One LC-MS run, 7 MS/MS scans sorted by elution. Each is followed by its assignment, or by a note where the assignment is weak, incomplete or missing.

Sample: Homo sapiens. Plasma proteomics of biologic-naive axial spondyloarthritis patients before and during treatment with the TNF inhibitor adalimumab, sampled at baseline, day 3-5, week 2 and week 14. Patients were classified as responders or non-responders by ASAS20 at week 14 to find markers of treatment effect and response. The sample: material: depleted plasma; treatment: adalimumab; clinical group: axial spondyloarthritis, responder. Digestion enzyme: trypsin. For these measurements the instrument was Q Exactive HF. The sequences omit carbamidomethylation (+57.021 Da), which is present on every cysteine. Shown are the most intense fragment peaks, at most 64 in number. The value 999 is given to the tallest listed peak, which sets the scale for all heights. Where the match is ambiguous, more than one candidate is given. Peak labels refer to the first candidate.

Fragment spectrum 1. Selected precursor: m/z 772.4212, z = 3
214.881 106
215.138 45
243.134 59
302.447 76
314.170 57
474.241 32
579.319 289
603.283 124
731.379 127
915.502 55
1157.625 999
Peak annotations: none made
Likeliest peptide: no confident match

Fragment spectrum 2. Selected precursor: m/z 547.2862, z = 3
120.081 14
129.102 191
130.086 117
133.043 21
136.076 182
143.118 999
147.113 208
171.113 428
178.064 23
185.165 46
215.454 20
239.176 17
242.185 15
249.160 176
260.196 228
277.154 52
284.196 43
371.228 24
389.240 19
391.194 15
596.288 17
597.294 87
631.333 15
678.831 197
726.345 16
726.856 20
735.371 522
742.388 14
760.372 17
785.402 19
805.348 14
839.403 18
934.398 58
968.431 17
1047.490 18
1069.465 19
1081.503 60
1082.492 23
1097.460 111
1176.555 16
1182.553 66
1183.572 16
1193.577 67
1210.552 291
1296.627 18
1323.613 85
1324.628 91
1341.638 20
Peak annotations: 147.113 y1 +K, 260.196 y2 +L, 389.240 y3 +E, 631.333 y5 +NQ, 760.372 y6 +Q[+0.9840], 1193.577 y9 +NYR, 597.294 y9(2+), 678.831 y10(2+) +Y, 735.371 y11(2+) +L, 171.113 b2 +AV, 284.196 b3 +L, 129.102 y1-H2O, 130.086 y1-NH3, 242.185 y2-H2O, 371.228 y3-H2O, 1176.555 y9-NH3, 726.856 y11-NH3(2+), 143.118 a2, 249.160 int(LY-CO), 277.154 int(LY), 391.194 int(LYN), 136.076 imm(Y)
Likeliest peptide: AVLYNYRQ[+0.9840]NQELK
ID confidence: 75%
Could also be: AVLYNYRQNQ[+0.9840]ELK (prob. 15%); AVLYNYRQN[+0.9840]QELK (prob. 5%)
Protein: Complement C3 (C3, P01024)

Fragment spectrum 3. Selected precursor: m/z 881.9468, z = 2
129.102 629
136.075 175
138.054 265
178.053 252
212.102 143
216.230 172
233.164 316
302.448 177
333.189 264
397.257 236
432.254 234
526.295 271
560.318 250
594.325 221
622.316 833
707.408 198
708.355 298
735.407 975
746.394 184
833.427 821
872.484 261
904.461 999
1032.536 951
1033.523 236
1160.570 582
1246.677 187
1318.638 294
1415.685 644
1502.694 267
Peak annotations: 333.189 y3 +SAR, 432.254 y4 +V, 560.318 y5 +Q, 746.394 y6 +W, 833.427 y7 +S, 904.461 y8 +A, 1032.536 y9 +Q, 1160.570 y10 +Q, 1318.638 y12 +SA, 1415.685 y13 +P, 708.355 y13(2+), 233.164 a2
Likeliest peptide: FLSPSAQQASWQVSAR
ID confidence: 99%
Chemical formula: C78H119N23O24
Precursor mass error: -0.4 ppm
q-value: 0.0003
Protein: Apolipoprotein B-100 (APOB, P04114)
Order not fixed by the main ion series: F1-S3, S5-A6, S14-R16

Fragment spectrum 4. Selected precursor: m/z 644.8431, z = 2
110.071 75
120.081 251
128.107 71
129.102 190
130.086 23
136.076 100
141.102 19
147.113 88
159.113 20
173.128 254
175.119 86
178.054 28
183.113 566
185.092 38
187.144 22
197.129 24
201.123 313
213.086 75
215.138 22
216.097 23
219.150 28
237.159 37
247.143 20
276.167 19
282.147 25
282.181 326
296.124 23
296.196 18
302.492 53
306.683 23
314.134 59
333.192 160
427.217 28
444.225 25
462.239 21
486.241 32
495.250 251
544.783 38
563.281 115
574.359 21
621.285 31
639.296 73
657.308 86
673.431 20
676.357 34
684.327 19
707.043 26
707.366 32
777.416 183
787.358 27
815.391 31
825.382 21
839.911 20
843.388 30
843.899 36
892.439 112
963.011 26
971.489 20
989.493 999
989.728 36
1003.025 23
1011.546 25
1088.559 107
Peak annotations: 147.113 y1 +K, 333.192 y2 +W, 462.239 y3 +E, 563.281 y4 +T, 777.416 y6 +TI, 892.439 y7 +D, 989.493 y8 +P, 495.250 y8(2+), 1088.559 y9 +V, 544.783 y9(2+), 201.123 b2 +VT, 129.102 y1-H2O, 130.086 y1-NH3, 444.225 y3-H2O, 971.489 y8-H2O, 486.241 y8-H2O(2+), 183.113 b2-H2O, 282.181 b3-H2O, 173.128 a2, 185.092 int(PD-CO), 187.144 int(TI-CO), 197.129 int(VP), 213.086 int(PD), 215.138 int(TI), 296.124 int(PDT-H2O), 314.134 int(PDT), 427.217 int(PDTI), 657.308 int(PDTITE)
Likeliest peptide: VTVPDTITEWK
ID confidence: 99%
Chemical formula: C59H93N13O19
Precursor mass error: +0.4 ppm
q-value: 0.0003
Order not fixed by the main ion series: V1-T2, T6-I7

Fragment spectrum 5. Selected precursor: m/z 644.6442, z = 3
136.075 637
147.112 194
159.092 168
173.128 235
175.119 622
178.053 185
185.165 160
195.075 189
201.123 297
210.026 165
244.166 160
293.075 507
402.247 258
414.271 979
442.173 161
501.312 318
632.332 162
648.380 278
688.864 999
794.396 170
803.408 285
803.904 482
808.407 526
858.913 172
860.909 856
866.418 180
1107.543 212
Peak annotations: 175.119 y1 +R, 402.247 y3 +LN, 501.312 y4 +V, 648.380 y5 +F, 808.407 y6 +C, 1107.543 y8 +PW[+15.9949], 632.332 y9(2+) +R, 688.864 y10(2+) +I, 803.408 y12(2+) +ND, 860.909 y13(2+) +D, 794.396 y12-H2O(2+), 195.075 b2-NH3, 159.092 imm(W), 803.904 y12(2+) isotope
Likeliest peptide: NPDNDIRPW[+15.9949]CFVLNR
ID confidence: 70%
Could also be: NPDNDIRP[+15.9949]WCFVLNR (prob. 5%)

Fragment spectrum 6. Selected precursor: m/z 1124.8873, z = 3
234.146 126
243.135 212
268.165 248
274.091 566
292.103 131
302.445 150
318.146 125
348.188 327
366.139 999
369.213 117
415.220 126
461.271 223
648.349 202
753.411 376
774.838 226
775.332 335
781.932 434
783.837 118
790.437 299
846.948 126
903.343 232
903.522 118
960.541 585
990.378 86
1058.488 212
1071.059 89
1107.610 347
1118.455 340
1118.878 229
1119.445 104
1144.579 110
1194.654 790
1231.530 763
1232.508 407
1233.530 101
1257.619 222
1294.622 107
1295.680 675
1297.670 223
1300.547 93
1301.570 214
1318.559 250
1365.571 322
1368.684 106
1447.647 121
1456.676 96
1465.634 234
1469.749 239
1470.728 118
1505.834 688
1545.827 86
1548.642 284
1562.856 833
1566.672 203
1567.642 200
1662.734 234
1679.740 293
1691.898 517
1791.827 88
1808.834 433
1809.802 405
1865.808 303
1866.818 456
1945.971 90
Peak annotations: 234.146 y2 +SK, 348.188 y3 +N, 461.271 y4 +I, 790.437 y7 +SNK, 903.522 y8 +L, 960.541 y9 +G, 1107.610 y10 +F, 1194.654 y11 +S, 1295.680 y12 +T, 648.349 y12(2+), 1505.834 y14 +PL, 753.411 y14(2+), 1562.856 y15 +G, 781.932 y15(2+), 1691.898 y16 +E, 903.343 b8, 990.378 b9 +S, 1118.455 b10 +Q, 1231.530 b11 +I, 1318.559 b12 +S, 1465.634 b13 +F, 1566.672 b14 +T, 783.837 b14(2+), 1679.740 b15 +I, 1865.808 b17 +EG, 1545.827 y15-NH3, 1300.547 b12-H2O, 1548.642 b14-H2O, 774.838 b14-H2O(2+), 775.332 b14-NH3(2+), 1662.734 b15-NH3, 243.135 int(IE), 268.165 int(GPL), 369.213 int(GPLT), 1866.818 b17 isotope
Likeliest peptide: FSDEGTHESQISFTIEGPLTSFGLSNKINSK selected as M+2
ID confidence: 99%
Chemical formula: C148H228N38O52
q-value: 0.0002
Protein: Apolipoprotein B-100 (APOB, P04114)
Order not fixed by the main ion series: F1-E8, P18-L19, S25-K27, S30-K31

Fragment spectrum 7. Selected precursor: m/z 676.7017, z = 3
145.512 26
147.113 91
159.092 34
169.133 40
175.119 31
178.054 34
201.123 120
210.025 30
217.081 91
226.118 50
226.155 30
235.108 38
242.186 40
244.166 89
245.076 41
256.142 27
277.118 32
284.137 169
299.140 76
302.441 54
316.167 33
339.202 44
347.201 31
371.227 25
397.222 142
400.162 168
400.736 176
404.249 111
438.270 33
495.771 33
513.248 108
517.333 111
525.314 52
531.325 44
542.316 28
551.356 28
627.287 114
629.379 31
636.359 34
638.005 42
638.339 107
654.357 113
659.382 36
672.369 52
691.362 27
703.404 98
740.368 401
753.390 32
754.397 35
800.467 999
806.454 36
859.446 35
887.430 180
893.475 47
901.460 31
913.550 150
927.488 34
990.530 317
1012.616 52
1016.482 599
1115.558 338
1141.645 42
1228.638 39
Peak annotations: 147.113 y1 +K, 404.249 y3 +KE, 517.333 y4 +L, 703.404 y5 +W, 800.467 y6 +P, 400.736 y6(2+), 913.550 y7 +L, 1012.616 y8 +V, 1141.645 y9 +Q[+0.9840], 400.162 b3 +DFH, 513.248 b4 +I, 627.287 b5 +N, 740.368 b6 +L, 887.430 b7 +F, 1016.482 b8 +Q[+0.9840], 1115.558 b9 +V, 1228.638 b10 +L, 636.359 y10-NH3(2+), 806.454 y13-NH3(2+), 235.108 a2, 859.446 a7, 242.186 int(LK), 256.142 int(PW-CO), 277.118 int(FQ[+0.9840]), 284.137 int(PW), 371.227 int(LKE), 397.222 int(LPW), 525.314 int(PWLK), 654.357 int(PWLKE), 159.092 imm(W)
Likeliest peptide: DFHINLFQ[+0.9840]VLPWLKEK
ID confidence: 99%
Chemical formula: C99H146N22O24
Precursor mass error: -2.3 ppm
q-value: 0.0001
Protein: Complement factor B (CFB, P00751)
Order not fixed by the main ion series: D1-H3, K14-E15